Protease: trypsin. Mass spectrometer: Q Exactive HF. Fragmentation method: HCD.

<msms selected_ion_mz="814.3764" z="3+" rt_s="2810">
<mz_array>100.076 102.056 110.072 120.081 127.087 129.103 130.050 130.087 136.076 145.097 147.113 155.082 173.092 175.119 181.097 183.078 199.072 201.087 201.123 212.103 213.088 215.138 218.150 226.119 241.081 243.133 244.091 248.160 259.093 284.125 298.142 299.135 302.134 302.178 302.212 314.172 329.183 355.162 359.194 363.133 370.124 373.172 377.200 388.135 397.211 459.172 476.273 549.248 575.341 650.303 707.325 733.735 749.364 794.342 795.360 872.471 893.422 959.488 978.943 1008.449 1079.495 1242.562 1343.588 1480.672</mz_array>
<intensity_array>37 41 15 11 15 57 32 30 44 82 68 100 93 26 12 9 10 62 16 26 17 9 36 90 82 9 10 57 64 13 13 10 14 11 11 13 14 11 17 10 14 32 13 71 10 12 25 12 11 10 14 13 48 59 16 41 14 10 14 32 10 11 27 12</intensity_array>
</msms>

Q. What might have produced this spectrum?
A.
1) ATAEISQM(ox)LHTYADVSGTSDEAK	high

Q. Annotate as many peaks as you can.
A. 102.06 imm. E; 110.07 imm. H; 129.10 y1-H2O; 130.09 y1-NH3; 136.08 imm. Y; 145.10 a2; 147.11 y1; 155.08 b2-H2O; 173.09 b2; 183.08 AE-H2O internal; 201.09 AE internal; 201.12 y2-NH3; 215.14 EI-CO internal; 218.15 y2; 226.12 b3-H2O; 243.13 EI internal; 284.13 TAE-H2O internal; 302.13 TAE internal; 314.17 AEI internal; 329.18 y3-H2O; 355.16 b4-H2O; 363.13 SQM(ox) internal; 373.17 b4; 549.25 y5; 650.30 y6; 707.33 y7; 794.34 y8; 893.42 y9; 1008.45 y10; 1079.50 y11; 1242.56 y12; 1343.59 y13; 1480.67 y14

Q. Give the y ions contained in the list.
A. y1, y2, y5, y6, y7, y8, y9, y10, y11, y12, y13 and y14.

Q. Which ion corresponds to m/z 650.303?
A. The signal at m/z 650.303 is annotated y6: the last 6 residues (TSDEAK), charge 1+.

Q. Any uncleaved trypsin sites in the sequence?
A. None present.